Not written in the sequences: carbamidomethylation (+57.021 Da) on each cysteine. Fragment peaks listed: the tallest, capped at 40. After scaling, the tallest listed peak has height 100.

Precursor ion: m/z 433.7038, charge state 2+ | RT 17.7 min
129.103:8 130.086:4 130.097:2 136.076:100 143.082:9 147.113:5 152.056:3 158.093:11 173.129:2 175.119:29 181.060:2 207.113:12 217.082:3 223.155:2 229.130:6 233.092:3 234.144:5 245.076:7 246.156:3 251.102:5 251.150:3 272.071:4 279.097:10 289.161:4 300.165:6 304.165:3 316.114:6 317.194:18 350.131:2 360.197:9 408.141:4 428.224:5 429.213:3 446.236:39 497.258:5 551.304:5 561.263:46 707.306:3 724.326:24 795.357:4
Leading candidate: AAYDEAAR, 99%
Mods: none
Monoisotopic mass: 865.3930 Da
Precursor error: +0.1 ppm
Share of listed intensity explained: 80%
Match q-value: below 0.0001
Protein: Major outer membrane lipoprotein Lpp (lpp, B4EWN9)
Protein's organism: Proteus mirabilis
Peak labels: y1 175.119 | y2 246.156 | y3 317.194 | y4 446.236 | y5 561.263 | y6 724.326 | y7 795.357 | b2 143.082 | y1-NH3 158.093 | y2-NH3 229.130 | y3-NH3 300.165 | y4-H2O 428.224 | y4-NH3 429.213 | y6-NH3 707.306 | DE-CO internal 217.082 | DE internal 245.076 | YD-CO internal 251.102 | YD internal 279.097 | DEA internal 316.114 | YDE internal 408.141 | Y immonium 136.076

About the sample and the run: Species listed for the study: Candida albicans and Proteus mirabilis HI4320. Sample details: strain: HI4320; medium: KBM cell culture medium; treatment: none (unconditioned medium); time: 5 h. Peptides were produced with trypsin as the protease. Acquisition instrument: Q Exactive HF.